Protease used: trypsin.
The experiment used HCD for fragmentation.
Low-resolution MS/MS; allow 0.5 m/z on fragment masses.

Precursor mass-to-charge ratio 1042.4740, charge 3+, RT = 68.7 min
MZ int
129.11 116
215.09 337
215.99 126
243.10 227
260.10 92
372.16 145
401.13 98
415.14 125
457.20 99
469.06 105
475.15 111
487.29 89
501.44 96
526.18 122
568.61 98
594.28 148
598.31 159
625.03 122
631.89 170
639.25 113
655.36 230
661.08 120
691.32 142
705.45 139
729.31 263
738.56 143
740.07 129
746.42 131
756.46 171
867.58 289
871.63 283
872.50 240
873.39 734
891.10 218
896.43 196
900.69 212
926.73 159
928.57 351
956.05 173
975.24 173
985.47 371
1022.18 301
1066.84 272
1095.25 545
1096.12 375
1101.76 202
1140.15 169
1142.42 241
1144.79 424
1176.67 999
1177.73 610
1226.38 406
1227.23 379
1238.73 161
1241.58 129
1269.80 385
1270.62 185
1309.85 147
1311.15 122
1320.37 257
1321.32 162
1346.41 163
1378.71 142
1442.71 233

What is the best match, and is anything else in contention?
{"LEEDTSVYGYLNGEVSKVNGM[Oxidation]DDASNFR": "confident, 99%"}

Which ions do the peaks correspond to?
594.28 y5, 1142.42 y10, 1241.58 y11, 871.63 y16++, 928.57 y17++, 1066.84 y19++, 1095.25 y20++, 1176.67 y21++, 1226.38 y22++, 1269.80 y23++, 1320.37 y24++, 243.10 b2, 372.16 b3, 487.29 b4, 691.32 y6-H2O, 1311.15 y24-H2O++, 756.46 b7-H2O, 215.09 a2

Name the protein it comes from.
Unconventional myosin-Ia (Myo1a, O88329), residues 218 to 245.